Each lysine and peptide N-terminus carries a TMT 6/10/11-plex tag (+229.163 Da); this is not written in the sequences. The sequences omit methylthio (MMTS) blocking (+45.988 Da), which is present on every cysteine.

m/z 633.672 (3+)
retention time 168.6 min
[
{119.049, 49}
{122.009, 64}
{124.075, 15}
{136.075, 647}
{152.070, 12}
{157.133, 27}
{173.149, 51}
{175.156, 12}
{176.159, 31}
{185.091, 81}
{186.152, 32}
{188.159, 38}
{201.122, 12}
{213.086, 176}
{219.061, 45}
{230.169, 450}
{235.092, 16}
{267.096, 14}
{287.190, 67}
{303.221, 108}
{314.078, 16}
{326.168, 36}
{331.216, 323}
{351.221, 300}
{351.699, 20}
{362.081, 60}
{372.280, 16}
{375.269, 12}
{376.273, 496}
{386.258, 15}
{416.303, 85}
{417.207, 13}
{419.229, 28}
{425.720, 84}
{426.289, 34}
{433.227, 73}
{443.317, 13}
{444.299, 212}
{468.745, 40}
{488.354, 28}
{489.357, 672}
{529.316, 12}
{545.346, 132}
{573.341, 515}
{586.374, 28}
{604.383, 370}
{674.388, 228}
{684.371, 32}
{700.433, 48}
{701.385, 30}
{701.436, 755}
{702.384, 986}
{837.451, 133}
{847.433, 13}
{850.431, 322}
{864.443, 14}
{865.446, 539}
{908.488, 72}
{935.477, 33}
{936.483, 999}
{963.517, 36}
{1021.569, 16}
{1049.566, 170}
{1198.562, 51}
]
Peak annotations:
y(1)	376.273
y(2)	489.357
y(3)	604.383
y(4)	701.436
y(4)(2+)	351.221
y(5)	850.431
y(5)(2+)	425.720
y(6)	963.517
b(1)	331.216
b(2)	444.299
b(3)	573.341
b(4)	702.384
b(5)	865.446
b(6)	936.483
b(7)	1049.566
b(8)	1198.562
y(3)-H2O	586.374
y(5)-NH3(2+)	417.207
b(2)-H2O	426.289
b(4)-H2O	684.371
b(5)-H2O	847.433
a(1)	303.221
a(2)	416.303
a(3)	545.346
a(4)	674.388
a(5)	837.451
a(6)	908.488
a(7)	1021.569
int(PD-CO)	185.091
int(PD)	213.086
int(PDL)	326.168
int(CPD)	362.081
imm. Y	136.075
whole tag	230.169
Call: TIEEYAICPDLK
Reliability: 99%
Lower-ranked matches: n/a
Mods: only the fixed ones
Calculated monoisotopic mass: 1897.9935 Da
Matched intensity: 91%

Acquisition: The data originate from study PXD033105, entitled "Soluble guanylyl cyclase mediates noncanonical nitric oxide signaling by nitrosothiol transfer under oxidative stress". Species listed for the study: Mus musculus and Rattus norvegicus. Proteins digested with trypsin, TMT 10-plex labelled, pooled, high-pH RP fractionated; biotinylated (formerly S-nitrosated) peptides enriched by avidin affinity; nano-LC C18 on Orbitrap, data-dependent CID MS/MS. For digestion, trypsin was used. Note that the instrument was Q Exactive HF.